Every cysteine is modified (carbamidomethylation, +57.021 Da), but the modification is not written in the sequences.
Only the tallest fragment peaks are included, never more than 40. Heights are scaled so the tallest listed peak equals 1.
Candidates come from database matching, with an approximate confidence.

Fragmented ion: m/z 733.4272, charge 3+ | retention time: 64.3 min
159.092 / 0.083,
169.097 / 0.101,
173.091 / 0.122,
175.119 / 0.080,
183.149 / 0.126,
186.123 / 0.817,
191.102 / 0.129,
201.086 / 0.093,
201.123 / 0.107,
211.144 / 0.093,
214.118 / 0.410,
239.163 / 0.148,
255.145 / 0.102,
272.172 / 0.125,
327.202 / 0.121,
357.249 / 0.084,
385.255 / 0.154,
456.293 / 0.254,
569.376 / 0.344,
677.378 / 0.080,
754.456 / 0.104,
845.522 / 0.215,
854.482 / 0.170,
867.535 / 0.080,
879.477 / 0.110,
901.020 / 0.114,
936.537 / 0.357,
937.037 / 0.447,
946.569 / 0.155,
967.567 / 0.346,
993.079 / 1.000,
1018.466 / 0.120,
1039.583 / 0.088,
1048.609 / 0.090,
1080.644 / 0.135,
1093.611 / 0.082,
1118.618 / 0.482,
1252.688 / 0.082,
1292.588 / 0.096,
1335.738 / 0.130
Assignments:
ion	m/z
y(18)^2	993.079
a(2)	186.123
y(10)	1118.618
y(17)^2 iso1	937.037
b(2)	214.118
y(17)^2	936.537
b(9)	967.567
y(5)	569.376
y(4)	456.293
y(7)	845.522
b(8)	854.482
y(8)	946.569
y(3)	385.255
b(10)	1080.644
b(13)-18	1335.738
int LP-28	183.149
y(2)	272.172
int AT	173.091
b(3)	327.202
y(16)^2	901.020
y(2)-17	255.145
int LP	211.144
b(12)	1252.688
y(1)	175.119
b(13)^2	677.378
Potential peptides: {"NVIATRAQLIGDTIYLALPR": 0.99}
Formula: C99H168N28O28; Calculated monoisotopic mass: 2197.2583 Da; Mass error: +0.7 ppm; Share of listed intensity explained: 81%; Cleavages seen: 13 of 19; Order not fixed by the main ion series: N1-V2, T5-Q8, G11-D12, I14-Y15

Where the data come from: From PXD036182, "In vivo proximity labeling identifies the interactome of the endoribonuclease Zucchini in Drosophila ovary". Organism(s): Drosophila melanogaster. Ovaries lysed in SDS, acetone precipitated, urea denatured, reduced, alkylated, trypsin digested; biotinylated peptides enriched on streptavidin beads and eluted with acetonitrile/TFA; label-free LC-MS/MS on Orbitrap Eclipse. Conditions of this sample: material: ovary; extract: streptavidin-enriched biotinylated peptides. The proteins were cleaved with trypsin. Recorded with HCD fragmentation (instrument: Orbitrap Eclipse).